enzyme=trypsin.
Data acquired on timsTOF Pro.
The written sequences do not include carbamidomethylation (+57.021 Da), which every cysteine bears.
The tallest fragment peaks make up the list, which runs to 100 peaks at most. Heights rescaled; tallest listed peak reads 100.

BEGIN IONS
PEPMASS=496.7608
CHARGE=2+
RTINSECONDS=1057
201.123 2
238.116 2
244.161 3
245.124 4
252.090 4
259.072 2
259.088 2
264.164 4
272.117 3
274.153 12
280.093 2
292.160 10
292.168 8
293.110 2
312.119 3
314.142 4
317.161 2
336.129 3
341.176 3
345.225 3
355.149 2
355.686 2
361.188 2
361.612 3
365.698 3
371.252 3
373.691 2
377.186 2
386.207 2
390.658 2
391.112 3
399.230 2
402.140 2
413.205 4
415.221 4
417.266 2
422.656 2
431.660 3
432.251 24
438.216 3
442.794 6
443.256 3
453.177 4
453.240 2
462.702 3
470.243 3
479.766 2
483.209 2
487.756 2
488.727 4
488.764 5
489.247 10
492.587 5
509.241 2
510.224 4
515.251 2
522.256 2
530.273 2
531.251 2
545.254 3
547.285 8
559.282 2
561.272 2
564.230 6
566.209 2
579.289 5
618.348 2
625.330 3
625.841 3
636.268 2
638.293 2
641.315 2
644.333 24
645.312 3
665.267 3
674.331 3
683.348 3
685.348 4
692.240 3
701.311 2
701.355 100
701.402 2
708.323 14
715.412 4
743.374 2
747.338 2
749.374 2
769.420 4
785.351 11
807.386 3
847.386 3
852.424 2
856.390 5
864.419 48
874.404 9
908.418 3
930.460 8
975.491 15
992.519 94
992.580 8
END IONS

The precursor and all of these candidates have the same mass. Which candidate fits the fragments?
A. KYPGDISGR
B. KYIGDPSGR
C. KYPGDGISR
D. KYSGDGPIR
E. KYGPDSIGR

E. b and y ions that find a matching peak: 6 for A, 4 for B, 6 for C, 3 for D and 8 for E.

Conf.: 99%
Fragment matches: 345.225 [y3], 432.251 [y4], 547.285 [y5], 644.333 [y6], 701.355 [y7], 864.419 [y8], 292.168 [b2], 561.272 [b5], 683.348 [y7-H2O], 847.386 [y8-NH3], 274.153 [b2-H2O], 743.374 [b7-H2O], 487.756 [precursor-H2O²⁺], 992.519 [precursor], 413.205 [int. PDSI]